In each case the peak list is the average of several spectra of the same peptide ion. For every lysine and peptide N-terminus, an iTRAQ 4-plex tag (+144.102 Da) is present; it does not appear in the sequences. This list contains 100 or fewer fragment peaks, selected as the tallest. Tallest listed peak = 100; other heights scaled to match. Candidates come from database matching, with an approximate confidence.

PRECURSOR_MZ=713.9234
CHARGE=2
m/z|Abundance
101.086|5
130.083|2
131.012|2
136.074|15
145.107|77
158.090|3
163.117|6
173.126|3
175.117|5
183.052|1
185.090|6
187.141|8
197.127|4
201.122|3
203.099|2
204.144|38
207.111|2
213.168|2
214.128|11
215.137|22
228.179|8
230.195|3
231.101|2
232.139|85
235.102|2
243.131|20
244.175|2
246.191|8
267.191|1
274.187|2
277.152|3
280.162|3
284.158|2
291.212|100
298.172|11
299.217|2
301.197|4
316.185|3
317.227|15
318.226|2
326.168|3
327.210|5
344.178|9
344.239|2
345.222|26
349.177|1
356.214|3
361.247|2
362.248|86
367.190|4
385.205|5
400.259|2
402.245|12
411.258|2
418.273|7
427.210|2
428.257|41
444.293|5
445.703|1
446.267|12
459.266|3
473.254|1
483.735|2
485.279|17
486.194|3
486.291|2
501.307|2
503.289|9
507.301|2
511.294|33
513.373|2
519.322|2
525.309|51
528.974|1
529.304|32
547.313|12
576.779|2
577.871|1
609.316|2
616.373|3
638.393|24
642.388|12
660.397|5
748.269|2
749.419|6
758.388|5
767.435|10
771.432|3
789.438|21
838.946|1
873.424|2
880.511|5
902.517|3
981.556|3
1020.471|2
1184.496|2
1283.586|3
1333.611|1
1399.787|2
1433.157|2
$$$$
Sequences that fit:
* SLTTLEIYAK, 0.99
Share of listed intensity explained: 79% | Protein match: Alpha-glucan water dikinase 1, chloroplastic (GWD1, Q9SAC6)
Ions assigned:
ion	m/z
y1	291.212
y2	362.248
b1	232.139
tag ion	145.107
y3	525.309
b3-H2O	428.257
a1	204.144
b4-H2O	529.304
b2	345.222
y4	638.393
LT internal	215.137
b6	789.438
LE internal	243.131
immonium Y	136.074
a2	317.227
b4	547.313
b3	446.267
b5-H2O	642.388
LTT-H2O internal	298.172
y5	767.435
TLE internal	344.178
LT-CO internal	187.141
a3	418.273
TT-H2O internal	185.090
y5-H2O	749.419
b5	660.397
y6	880.511
b2-H2O	327.210
LT-H2O internal	197.127
b7	902.517
LEI internal	356.214
IY internal	277.152
b6-H2O	771.432
y7	981.556
TLE-H2O internal	326.168
LTT internal	316.185
y1-NH3	274.187
a4	519.322
TT internal	203.099
YA internal	235.102
y3-H2O	507.301
a2 13C	318.226
y2-H2O	344.239
YA-CO internal	207.111

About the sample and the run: Organism: Arabidopsis thaliana. Fragmentation mode: HCD.